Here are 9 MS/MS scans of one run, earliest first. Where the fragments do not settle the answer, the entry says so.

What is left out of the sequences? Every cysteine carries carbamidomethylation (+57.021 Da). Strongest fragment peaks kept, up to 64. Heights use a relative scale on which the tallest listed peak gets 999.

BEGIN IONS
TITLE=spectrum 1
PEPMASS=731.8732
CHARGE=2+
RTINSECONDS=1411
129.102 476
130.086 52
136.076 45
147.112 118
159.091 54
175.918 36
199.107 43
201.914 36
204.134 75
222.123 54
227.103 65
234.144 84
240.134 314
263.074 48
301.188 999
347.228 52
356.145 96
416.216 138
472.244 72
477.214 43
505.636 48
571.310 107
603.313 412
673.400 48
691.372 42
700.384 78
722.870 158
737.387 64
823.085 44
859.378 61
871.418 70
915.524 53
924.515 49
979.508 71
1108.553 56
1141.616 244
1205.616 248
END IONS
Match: EKPEEIKM[+15.9949]DISK (0.99)
Ions assigned: 129.102 = y1-H2O | 130.086 = y1-NH3 | 147.112 = y1 | 234.144 = y2 | 240.134 = b2-H2O | 347.228 = y3 | 356.145 = int(PEE) | 571.310 = y10-CH4SO^2+ | 603.313 = y10^2+ | 722.870 = p-H2O^2+ | 737.387 = y6 | 979.508 = y8 | 1108.553 = y9 | 1205.616 = y10

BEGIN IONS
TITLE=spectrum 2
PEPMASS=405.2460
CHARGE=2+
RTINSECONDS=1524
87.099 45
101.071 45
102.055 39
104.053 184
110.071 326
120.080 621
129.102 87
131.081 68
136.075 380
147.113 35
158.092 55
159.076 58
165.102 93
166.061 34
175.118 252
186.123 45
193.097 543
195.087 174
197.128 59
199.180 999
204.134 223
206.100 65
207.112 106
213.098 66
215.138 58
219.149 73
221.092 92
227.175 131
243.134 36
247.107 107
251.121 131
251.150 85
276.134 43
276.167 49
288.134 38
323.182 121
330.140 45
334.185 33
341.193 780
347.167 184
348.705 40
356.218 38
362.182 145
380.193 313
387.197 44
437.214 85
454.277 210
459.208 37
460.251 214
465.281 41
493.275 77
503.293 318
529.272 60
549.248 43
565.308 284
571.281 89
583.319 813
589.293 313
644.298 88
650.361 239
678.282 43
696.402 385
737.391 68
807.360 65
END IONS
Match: LIEIHGK (0.99)
Ions assigned: 102.055 = E immonium | 110.071 = H immonium | 129.102 = y1-H2O | 147.113 = y1 | 186.123 = y2-H2O | 199.180 = a2 | 204.134 = y2 | 227.175 = b2 | 323.182 = y3-H2O | 341.193 = y3 | 348.705 = y6^2+ | 356.218 = b3 | 362.182 = int(EIH-H2O) | 380.193 = int(EIH) | 437.214 = int(EIHG) | 454.277 = y4 | 493.275 = int(IEIH) | 565.308 = y5-H2O | 583.319 = y5 | 696.402 = y6

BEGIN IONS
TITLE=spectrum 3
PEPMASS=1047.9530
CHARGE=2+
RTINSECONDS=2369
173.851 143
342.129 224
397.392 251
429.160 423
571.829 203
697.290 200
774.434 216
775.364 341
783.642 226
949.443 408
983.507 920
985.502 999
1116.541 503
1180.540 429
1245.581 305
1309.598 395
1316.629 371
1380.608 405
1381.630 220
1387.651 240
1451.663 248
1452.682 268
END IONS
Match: SPEDSQAAEMPIGSM[+15.9949]TASNR (0.65); else SPEDSQAAEM[+15.9949]PIGSMTASNR (0.25)
Ions assigned for the first candidate: 342.129 = int(PED) | 429.160 = b4 | 697.290 = b7-H2O | 775.364 = y8-CH4SO | 985.502 = y10-CH4SO | 1116.541 = y11-CH4SO | 1180.540 = y11 | 1245.581 = y12-CH4SO | 1309.598 = y12 | 1316.629 = y13-CH4SO | 1380.608 = y13 | 1387.651 = y14-CH4SO | 1451.663 = y14

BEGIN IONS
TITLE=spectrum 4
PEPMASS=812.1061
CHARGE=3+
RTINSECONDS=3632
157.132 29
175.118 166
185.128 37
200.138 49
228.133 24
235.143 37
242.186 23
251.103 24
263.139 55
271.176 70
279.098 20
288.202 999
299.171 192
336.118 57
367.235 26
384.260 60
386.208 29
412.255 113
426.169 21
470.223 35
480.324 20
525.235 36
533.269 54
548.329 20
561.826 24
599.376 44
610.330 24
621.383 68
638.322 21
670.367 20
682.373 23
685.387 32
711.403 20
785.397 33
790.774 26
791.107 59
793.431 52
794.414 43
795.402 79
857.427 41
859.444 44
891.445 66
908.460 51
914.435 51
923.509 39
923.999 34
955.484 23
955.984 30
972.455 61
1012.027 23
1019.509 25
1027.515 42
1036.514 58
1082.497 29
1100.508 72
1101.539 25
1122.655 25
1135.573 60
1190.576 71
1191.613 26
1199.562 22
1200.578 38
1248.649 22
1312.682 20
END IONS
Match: IANLLKPDKEIVQDGDHM[+15.9949]IIR (0.99)
Ions assigned: 157.132 = a2 | 175.118 = y1 | 185.128 = b2 | 200.138 = int(NL-CO) | 228.133 = int(NL) | 242.186 = int(LK) | 271.176 = a3 | 288.202 = y2 | 299.171 = b3 | 367.235 = b7-NH3^2+ | 384.260 = y3-NH3 | 412.255 = b4 | 470.223 = int(PDKE) | 548.329 = y4 | 561.826 = b10^2+ | 621.383 = y5-CH4SO | 682.373 = int(PDKEIV) | 685.387 = y5 | 785.397 = y13^2+ | 790.774 = p-CH4SO^3+ | 791.107 = p-CH4SO^3+ M+1 | 793.431 = y7-CH4SO | 857.427 = y7 | 859.444 = y15-CH4SO^2+ | 891.445 = y15^2+ | 908.460 = y8-CH4SO | 955.484 = y16^2+ | 955.984 = y16^2+ M+1 | 972.455 = y8 | 1012.027 = y17^2+ | 1036.514 = y9-CH4SO | 1082.497 = y9-H2O | 1100.508 = y9 | 1122.655 = b10 | 1199.562 = y10 | 1312.682 = y11

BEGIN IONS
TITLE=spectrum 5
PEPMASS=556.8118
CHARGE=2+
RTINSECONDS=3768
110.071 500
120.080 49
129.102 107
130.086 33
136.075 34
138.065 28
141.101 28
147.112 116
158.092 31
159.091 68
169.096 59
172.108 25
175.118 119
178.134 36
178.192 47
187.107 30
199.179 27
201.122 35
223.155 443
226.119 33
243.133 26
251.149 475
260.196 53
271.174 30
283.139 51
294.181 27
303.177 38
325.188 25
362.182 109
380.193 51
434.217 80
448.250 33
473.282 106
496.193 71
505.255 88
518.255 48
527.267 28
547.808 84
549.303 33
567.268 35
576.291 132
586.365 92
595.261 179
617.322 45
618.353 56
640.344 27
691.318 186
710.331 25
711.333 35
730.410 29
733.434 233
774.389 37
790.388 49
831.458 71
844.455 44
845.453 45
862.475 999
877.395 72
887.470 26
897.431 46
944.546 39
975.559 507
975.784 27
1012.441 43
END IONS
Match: HLEFLGQLR (0.99)
Ions assigned: 110.071 = H immonium | 120.080 = F immonium | 158.092 = y1-NH3 | 175.118 = y1 | 223.155 = a2 | 243.133 = int(LE) | 251.149 = b2 | 271.174 = y2-NH3 | 362.182 = b3-H2O | 380.193 = b3 | 473.282 = y4 | 547.808 = p-H2O^2+ | 586.365 = y5 | 640.344 = b5 | 733.434 = y6 | 845.453 = y7-NH3 | 862.475 = y7 | 975.559 = y8
Probably co-isolated: DWHGVPGQVDAAMAGR/3 at m/z 556.26, with 303.177 = y3 | 434.217 = y4 | 496.193 = b4 | 505.255 = y5 | 576.291 = y6 | 595.261 = b5 | 691.318 = y7 | 790.388 = y8 | 877.395 = b8

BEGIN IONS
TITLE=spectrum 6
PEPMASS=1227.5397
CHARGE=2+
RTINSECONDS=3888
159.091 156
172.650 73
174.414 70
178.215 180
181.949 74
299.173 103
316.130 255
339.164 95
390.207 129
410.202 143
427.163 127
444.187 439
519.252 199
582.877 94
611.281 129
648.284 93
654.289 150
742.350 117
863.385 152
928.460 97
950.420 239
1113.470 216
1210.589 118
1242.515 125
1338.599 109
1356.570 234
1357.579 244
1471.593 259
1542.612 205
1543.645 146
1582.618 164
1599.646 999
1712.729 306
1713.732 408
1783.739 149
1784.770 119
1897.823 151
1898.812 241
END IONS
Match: WEQINALGADNEYSSQEESQR (0.99)
Ions assigned: 159.091 = W immonium | 299.173 = int(INA) | 316.130 = b2 | 390.207 = y3 | 427.163 = b3-NH3 | 444.187 = b3 | 519.252 = y4 | 648.284 = y5 | 654.289 = b5-NH3 | 742.350 = b6 | 863.385 = y7 | 950.420 = y8 | 1113.470 = y9 | 1242.515 = y10 | 1356.570 = y11 | 1357.579 = y11 M+1 | 1471.593 = y12 | 1542.612 = y13 | 1582.618 = y14-NH3 | 1599.646 = y14 | 1712.729 = y15 | 1713.732 = y15 M+1 | 1783.739 = y16 | 1897.823 = y17 | 1898.812 = y17 M+1

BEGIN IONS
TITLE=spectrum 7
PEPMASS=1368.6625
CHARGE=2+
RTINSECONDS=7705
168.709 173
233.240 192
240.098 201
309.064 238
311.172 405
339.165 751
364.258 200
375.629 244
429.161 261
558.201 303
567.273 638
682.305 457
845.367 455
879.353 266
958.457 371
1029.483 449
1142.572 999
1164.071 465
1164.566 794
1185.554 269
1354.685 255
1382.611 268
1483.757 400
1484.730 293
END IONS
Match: [-17.0265]-QQVAPTDDETGKELVLALYDYQEK (0.90)
Ions assigned: 240.098 = b2 | 311.172 = a3 | 339.165 = b3 | 429.161 = int(PTDD) | 558.201 = int(PTDDE) | 567.273 = y4 | 682.305 = y5 | 845.367 = y6 | 958.457 = y7 | 1029.483 = y8 | 1142.572 = y9 | 1164.071 = y20^2+ | 1164.566 = y20^2+ M+1 | 1382.611 = b13 | 1483.757 = y12

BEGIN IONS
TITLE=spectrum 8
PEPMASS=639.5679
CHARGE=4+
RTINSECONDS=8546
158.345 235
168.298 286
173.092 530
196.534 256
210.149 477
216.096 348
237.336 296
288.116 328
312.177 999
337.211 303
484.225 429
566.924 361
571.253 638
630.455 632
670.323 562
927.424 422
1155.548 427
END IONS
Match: TAVDLESLASQLTADLQEVSGDHR (0.90)
Ions assigned: 173.092 = b2 | 216.096 = int(SQ) | 288.116 = int(TAD) | 312.177 = y2 | 484.225 = y4 | 571.253 = y5 | 670.323 = y6 | 927.424 = y8 | 1155.548 = y10

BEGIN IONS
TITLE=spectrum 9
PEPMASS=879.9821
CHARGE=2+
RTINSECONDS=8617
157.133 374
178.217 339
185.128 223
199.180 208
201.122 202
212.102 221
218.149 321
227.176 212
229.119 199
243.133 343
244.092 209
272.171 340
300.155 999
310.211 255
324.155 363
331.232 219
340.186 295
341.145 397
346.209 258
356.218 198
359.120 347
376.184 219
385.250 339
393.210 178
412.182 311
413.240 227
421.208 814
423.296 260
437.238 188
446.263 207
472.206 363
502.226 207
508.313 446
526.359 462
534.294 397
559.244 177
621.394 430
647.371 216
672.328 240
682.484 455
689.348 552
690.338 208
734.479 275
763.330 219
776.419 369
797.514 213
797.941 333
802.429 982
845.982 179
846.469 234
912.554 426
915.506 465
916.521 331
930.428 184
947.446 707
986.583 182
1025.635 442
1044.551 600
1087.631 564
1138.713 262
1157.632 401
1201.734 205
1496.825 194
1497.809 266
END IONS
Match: APNEFLTSVVELIGAAK (0.90)
Ions assigned: 201.122 = y2-NH3 | 218.149 = y2 | 346.209 = y4 | 412.182 = b4 | 559.244 = b5 | 672.328 = b6 | 986.583 = y10 | 1087.631 = y11

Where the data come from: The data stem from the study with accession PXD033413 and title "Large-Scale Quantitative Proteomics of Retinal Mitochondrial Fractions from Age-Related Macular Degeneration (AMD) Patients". Taxonomy: Homo sapiens. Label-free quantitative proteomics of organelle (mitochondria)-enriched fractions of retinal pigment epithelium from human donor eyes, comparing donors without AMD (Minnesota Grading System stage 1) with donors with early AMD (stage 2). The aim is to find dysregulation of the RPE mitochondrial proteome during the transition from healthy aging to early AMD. The sample: material: retinal pigment epithelium, organelle-enriched fraction; clinical group: early AMD (Minnesota Grading System stage 2). Proteolysis: trypsin. Note that the instrument was Orbitrap Fusion Lumos.